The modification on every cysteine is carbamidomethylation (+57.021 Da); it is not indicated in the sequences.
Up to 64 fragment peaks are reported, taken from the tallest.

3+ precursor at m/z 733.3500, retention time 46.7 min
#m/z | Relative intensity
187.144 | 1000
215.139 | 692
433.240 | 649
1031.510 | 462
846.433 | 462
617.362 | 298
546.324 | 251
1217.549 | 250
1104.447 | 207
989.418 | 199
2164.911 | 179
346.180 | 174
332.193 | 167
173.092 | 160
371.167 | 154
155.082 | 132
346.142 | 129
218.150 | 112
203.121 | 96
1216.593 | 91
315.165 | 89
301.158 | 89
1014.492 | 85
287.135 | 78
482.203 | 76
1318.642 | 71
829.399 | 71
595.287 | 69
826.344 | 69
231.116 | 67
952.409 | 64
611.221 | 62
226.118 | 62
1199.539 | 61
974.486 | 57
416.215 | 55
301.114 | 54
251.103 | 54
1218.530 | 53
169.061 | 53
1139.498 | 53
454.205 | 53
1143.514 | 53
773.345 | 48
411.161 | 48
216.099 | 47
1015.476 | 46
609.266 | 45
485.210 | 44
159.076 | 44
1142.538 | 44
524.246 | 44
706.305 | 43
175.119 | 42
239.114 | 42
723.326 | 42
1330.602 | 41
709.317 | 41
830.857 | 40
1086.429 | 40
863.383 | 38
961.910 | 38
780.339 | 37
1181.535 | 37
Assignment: TLMVDYGTTGQGQNDAITNAK (prob. 99%)
Bond coverage: 11 of 20
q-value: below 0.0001
Source protein: Synaptobrevin homolog YKT6 (SMACR_00979, A0A8S8ZLT8)
Residues: 139-159
Neutral mass: 2197.028 Da
Order not shown by the fragments: T1-L2, V4-T9, G10-Q11, N14-D15, A20-K21
Peak identities: {"218.150": "y2", "332.193": "y3", "433.240": "y4", "546.324": "y5", "617.362": "y6", "846.433": "y8", "974.486": "y9", "1031.510": "y10", "1216.593": "y12", "215.139": "b2", "346.180": "b3", "315.165": "y3-NH3", "416.215": "y4-NH3", "829.399": "y8-NH3", "1014.492": "y10-NH3", "1142.538": "y11-NH3", "187.144": "a2", "159.076": "int. GT", "203.121": "int. MV-CO", "216.099": "int. TN", "231.116": "int. MV", "287.135": "int. TGQ", "301.114": "int. NDA", "346.142": "int. MVD", "371.167": "int. GQGQ"}

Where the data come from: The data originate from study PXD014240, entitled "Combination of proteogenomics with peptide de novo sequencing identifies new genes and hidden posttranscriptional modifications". Derived from Sordaria macrospora. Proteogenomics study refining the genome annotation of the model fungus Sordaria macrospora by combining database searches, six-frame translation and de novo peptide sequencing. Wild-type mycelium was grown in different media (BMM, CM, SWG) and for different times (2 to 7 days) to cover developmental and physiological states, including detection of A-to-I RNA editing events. Sample conditions: strain: R19027 (wild type); genotype: wild type; genome: PRJNA391581; material: mycelium; time: 7 days; medium: BMM liquid medium; method: trypsin digestion, pH 8. The proteins had been digested by trypsin.